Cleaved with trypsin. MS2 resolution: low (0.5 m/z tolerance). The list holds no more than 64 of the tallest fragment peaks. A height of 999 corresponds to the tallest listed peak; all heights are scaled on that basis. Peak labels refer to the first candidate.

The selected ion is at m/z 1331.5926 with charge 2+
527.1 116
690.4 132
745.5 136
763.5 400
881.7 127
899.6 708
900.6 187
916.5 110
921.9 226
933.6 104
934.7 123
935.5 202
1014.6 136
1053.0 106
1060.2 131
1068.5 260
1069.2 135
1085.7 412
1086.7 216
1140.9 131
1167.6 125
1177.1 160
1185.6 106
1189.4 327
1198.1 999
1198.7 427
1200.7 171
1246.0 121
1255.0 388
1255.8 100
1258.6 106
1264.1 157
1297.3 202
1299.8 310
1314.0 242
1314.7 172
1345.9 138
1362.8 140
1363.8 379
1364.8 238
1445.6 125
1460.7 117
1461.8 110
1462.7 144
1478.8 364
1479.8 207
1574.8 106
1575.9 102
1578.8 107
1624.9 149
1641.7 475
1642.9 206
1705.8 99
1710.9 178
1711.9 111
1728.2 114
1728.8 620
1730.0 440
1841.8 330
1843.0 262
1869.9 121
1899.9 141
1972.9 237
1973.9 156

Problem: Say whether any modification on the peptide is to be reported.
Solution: Yes, the peptide bears a heavy SILAC label on K15 and a heavy SILAC label on K21.

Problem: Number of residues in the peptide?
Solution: Its length is 21 residues.

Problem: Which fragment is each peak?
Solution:
763.5 y6
899.6 y7
1014.6 y8
1085.7 y9
1200.7 y10
1363.8 y11
1478.8 y12
1641.7 y13
1728.8 y14
1841.8 y15
1972.9 y16
527.1 b4
690.4 b5
934.7 b7
1299.8 b10
1462.7 b11
1899.9 b15
1198.1 b19 2+
1255.0 b20 2+
745.5 y6-H2O
1460.7 y12-H2O
1710.9 y14-H2O
916.5 b7-H2O
1068.5 y17 2+ or y9-NH3
900.6 y7 isotope
1086.7 y9 isotope
1364.8 y11 isotope
1461.8 y12-H2O isotope
1479.8 y12 isotope
1642.9 y13 isotope
1711.9 y14-H2O isotope
1730.0 y14 isotope
1843.0 y15 isotope
1973.9 y16 isotope

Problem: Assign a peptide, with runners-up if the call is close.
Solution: YFTDYMLSYDYDADK[+8.0142]GWHDLK[+8.0142]
Confidence: 99%
Runners-up: none in contention

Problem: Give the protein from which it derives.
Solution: Probable branched-chain-amino-acid aminotransferase (ilvE, P63512), residues 27 to 47.

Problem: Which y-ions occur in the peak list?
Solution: y6, y7, y8, y9, y10, y11, y12, y13, y14, y15 and y16.